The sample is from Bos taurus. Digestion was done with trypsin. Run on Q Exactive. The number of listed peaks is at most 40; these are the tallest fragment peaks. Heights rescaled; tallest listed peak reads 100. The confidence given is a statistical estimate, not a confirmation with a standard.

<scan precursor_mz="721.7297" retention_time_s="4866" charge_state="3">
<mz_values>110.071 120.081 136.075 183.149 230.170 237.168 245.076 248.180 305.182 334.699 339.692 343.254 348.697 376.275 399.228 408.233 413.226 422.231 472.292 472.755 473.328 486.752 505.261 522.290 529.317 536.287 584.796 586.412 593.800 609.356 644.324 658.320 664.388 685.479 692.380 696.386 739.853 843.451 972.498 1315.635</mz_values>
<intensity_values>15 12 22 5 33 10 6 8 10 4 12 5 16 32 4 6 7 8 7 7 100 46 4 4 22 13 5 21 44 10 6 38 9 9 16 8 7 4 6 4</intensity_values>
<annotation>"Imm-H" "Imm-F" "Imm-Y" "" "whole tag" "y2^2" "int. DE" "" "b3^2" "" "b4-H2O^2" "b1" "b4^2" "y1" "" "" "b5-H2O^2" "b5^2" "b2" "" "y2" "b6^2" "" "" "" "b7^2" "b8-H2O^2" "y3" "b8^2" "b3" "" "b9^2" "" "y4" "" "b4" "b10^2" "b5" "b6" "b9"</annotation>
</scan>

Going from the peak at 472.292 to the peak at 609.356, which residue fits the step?
Peak-to-peak difference 137.064; matches histidine (H), residue mass 137.059.

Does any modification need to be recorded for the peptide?
Yes: a TMT 6/10/11-plex tag on the N-terminus and a TMT 6/10/11-plex tag on K14.

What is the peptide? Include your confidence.
* [TMT6plex]-IEHSFEVDEYVLPK[TMT6plex] 99%